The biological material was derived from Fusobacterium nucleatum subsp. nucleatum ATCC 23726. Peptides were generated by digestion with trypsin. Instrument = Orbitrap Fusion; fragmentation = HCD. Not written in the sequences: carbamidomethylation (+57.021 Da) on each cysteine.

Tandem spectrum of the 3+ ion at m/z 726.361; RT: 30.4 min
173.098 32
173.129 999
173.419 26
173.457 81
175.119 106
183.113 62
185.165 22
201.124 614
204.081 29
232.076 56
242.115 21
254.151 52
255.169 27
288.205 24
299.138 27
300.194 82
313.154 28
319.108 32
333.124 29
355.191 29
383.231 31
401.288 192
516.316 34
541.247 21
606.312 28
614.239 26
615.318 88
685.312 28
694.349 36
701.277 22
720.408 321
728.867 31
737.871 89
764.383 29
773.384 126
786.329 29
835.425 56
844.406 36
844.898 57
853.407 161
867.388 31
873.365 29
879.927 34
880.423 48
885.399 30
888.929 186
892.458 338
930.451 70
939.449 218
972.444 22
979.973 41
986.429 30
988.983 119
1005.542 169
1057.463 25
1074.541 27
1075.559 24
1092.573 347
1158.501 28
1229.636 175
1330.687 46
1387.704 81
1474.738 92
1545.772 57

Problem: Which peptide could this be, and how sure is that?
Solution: SIVTACASGTHSIGDGFDLIR
Confidence in the match: firm, 99%

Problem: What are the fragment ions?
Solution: {"a2+": 173.129, "y1+": 175.119, "b2-H2O+": 183.113, "b2+": 201.124, "int(AC-CO)": 204.081, "int(AC)": 232.076, "y2+": 288.205, "b3+": 300.194, "int(CAS)": 319.108, "int(TAC)": 333.124, "b4-H2O+": 383.231, "y3+": 401.288, "y4+": 516.316, "y11-H2O++": 606.312, "y11++": 615.318, "y13++": 694.349, "y6+": 720.408, "y14-H2O++": 728.867, "y14++": 737.871, "y15-H2O++": 764.383, "y15++": 773.384, "y16-H2O++": 844.406, "y16-NH3++": 844.898, "y16++": 853.407, "y17-H2O++": 879.927, "y17-H2O++ isotope": 880.423, "y17++": 888.929, "y8+": 892.458, "y18++": 939.449, "y19-H2O++": 979.973, "y19++": 988.983, "y9+": 1005.542, "y10+": 1092.573, "y11+": 1229.636, "y12+": 1330.687, "y13+": 1387.704, "y14+": 1474.738, "y15+": 1545.772}

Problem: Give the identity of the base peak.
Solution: At m/z 173.129 the ion is a2+, which denotes the first 2 residues (SI), charge 1+, minus CO.

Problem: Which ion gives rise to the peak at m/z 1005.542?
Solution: The ion y9+ accounts for m/z 1005.542: the last 9 residues (IGDGFDLIR), charge 1+.

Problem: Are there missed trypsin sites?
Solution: No.

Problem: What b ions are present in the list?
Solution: b2 and b3.